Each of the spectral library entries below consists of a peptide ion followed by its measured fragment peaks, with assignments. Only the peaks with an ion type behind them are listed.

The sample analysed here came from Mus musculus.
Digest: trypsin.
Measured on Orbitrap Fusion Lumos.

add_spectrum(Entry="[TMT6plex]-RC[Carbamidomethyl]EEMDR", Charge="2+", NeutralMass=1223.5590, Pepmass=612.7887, mz=[158.093,175.119,230.171,273.120,290.146,386.272,402.698,419.124,421.187,468.218,525.732,529.276,550.230,603.784,604.276,647.353,658.320,675.345,787.363,804.388,839.304,935.428,1033.428,1050.454], intensity=[0.188,1.000,0.220,0.095,0.051,0.062,0.048,0.063,0.093,0.047,0.142,0.074,0.072,0.090,0.377,0.047,0.103,0.078,0.167,0.099,0.095,0.062,0.102,0.208], ion=["y1-NH3","y1","whole tag","y2-NH3","y2","b1","b4++","C[Carbamidomethyl]EE internal","y3","b5++","b6++","b2-NH3","y4","precursor-H2O++","precursor-NH3++","a3","b3-NH3","b3","b4-NH3","b4","y6","b5","b6-NH3","b6"])
Probability: 0.99

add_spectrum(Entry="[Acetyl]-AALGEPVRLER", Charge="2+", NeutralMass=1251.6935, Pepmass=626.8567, mz=[158.093,175.120,185.093,242.151,270.182,298.177,355.199,376.726,385.239,417.247,534.813,752.444,938.508], intensity=[0.137,1.000,0.500,0.179,0.179,0.339,0.232,0.176,0.404,0.124,0.114,0.589,0.520], ion=["y1-NH3","y1","b2","ALG internal","a3","b3","b4","y6-NH3++","y6++","y3","y9++","y6-NH3","y8-NH3"])
Probability: 0.99

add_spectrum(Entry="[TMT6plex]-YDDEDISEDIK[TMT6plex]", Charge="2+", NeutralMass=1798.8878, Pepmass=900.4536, mz=[136.076,230.171,332.109,360.104,365.240,376.277,393.234,475.131,489.361,508.262,604.388,623.289,724.339,752.332,820.462,867.358,933.547,952.449,980.442,1067.472,1311.545], intensity=[0.049,1.000,0.038,0.036,0.111,0.364,0.119,0.050,0.456,0.262,0.094,0.350,0.044,0.096,0.090,0.671,0.092,0.038,0.072,0.048,0.176], ion=["immonium Y","whole tag","SED internal","DDE internal","a1","y1","b1","DDED internal","y2","b2","y3","b3","a4","b4","y5","b5","y6","a6","b6","b7","b9"])
Probability: 0.99

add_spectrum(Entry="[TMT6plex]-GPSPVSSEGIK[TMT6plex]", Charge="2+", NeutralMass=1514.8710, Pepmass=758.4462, mz=[169.134,197.129,230.171,259.197,284.161,287.192,376.277,384.246,443.282,471.277,489.361,546.383,639.404,667.399,675.425,726.437,749.440,754.431,762.458,813.468,841.463,849.490,942.511,948.558,970.505,1027.527,1045.611,1112.616,1132.642,1140.611,1229.697], intensity=[0.085,0.043,1.000,0.135,0.049,0.319,0.467,0.050,0.257,0.318,0.089,0.347,0.250,0.175,0.110,0.060,0.051,0.104,0.141,0.062,0.074,0.307,0.082,0.048,0.154,0.186,0.246,0.080,0.051,0.083,0.091], ion=["PV-CO internal","PV internal","whole tag","a1","SPV internal","b1","y1","b2","a3","b3","y2","y3","a5","b5","y4","a6","precursor-H2O++","b6","y5","a7","b7","y6","a8","y7","b8","b9","y8","a10","y9","b10","y10"])
Probability: 0.99

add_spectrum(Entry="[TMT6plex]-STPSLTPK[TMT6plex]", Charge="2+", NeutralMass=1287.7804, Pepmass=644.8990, mz=[185.092,230.171,289.208,298.177,317.203,376.276,390.256,400.240,418.251,473.329,574.341,574.377,602.336,687.423,715.420,774.494,788.472,816.467,871.546], intensity=[0.047,0.847,0.121,0.039,0.331,0.281,0.232,0.064,0.349,1.000,0.041,0.164,0.123,0.114,0.182,0.044,0.064,0.194,0.215], ion=["PS internal","whole tag","a1","PSL internal","b1","y1","a2","b2-H2O","b2","y2","a4","y3","b4","a5","b5","y5","a6","b6","y6"])
Probability: 0.99